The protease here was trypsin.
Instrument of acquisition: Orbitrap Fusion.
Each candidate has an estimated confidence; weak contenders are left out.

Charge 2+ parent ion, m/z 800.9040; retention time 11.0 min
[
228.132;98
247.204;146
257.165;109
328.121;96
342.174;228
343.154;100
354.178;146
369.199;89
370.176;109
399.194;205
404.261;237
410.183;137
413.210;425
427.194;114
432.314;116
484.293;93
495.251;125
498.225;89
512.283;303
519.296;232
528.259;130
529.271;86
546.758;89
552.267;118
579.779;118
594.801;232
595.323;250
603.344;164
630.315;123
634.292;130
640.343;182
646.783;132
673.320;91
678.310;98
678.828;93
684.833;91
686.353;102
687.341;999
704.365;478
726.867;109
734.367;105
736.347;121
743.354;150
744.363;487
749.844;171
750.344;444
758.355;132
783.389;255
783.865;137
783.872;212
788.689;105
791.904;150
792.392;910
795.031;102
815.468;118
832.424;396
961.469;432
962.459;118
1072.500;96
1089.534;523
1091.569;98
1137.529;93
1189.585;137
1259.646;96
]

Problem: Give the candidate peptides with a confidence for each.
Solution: LNNAVQEQGQDTKR (prob. 99%)

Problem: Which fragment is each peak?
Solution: 228.13 -> b2; 342.17 -> b3; 404.26 -> y3; 413.21 -> b4; 495.25 -> b5-NH3; 512.28 -> b5; 519.30 -> y4; 594.80 -> y10²⁺; 630.32 -> y11²⁺; 640.34 -> b6; 678.83 -> y12-NH3²⁺; 686.35 -> y6-H2O; 687.34 -> y12²⁺; 704.37 -> y6; 744.36 -> y13²⁺; 791.90 -> precursor-H2O²⁺; 792.39 -> precursor-NH3²⁺; 832.42 -> y7; 961.47 -> y8; 1072.50 -> y9-NH3; 1089.53 -> y9; 1259.65 -> y11

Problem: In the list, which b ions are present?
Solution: b2, b3, b4, b5 and b6.

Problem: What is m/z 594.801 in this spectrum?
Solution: What appears at m/z 594.801 is y10²⁺, namely the last 10 residues (VQEQGQDTKR), charge 2+.

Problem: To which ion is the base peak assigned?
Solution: m/z 687.341 corresponds to y12²⁺, i.e. the last 12 residues (NAVQEQGQDTKR), charge 2+.